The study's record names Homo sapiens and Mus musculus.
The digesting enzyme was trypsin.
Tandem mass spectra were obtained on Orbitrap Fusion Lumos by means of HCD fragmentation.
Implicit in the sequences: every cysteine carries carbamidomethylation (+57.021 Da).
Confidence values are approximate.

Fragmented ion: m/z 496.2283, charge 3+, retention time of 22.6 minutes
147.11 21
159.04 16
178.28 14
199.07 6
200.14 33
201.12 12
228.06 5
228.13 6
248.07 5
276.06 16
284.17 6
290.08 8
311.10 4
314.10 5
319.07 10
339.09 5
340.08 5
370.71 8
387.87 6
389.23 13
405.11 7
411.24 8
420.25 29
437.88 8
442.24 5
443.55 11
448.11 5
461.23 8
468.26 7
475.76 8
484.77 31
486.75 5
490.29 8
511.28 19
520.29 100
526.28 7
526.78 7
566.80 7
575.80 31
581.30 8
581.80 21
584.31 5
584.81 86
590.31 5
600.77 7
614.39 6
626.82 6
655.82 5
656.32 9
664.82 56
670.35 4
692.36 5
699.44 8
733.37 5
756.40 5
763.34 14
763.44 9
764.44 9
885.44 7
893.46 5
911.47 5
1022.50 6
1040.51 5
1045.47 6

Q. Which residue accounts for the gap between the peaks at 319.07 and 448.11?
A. Gap: 129.04 | Match: glutamate (E) | Residue mass: 129.04

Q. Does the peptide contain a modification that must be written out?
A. Yes. Reportable: carbamylation on the N-terminus.

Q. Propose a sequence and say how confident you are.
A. [Carbamyl]-DCEAEVRAAASHK (confidence 0.90)

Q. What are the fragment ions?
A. 520.29 -> y(10)^2, 584.81 -> y(11)^2, 664.82 -> y(12)^2, 484.77 -> y(9)^2, 575.80 -> y(11)-H2O^2, 420.25 -> y(8)^2, 147.11 -> y(1), 511.28 -> y(10)-H2O^2, 159.04 -> b(1), 443.55 -> y(12)^3, 319.07 -> b(2), 370.71 -> y(7)^2, 411.24 -> y(8)-H2O^2, 475.76 -> y(9)-H2O^2, 290.08 -> internal CE, 284.17 -> y(2), 655.82 -> y(12)-H2O^2, 442.24 -> y(4), 448.11 -> b(3), 584.31 -> y(6)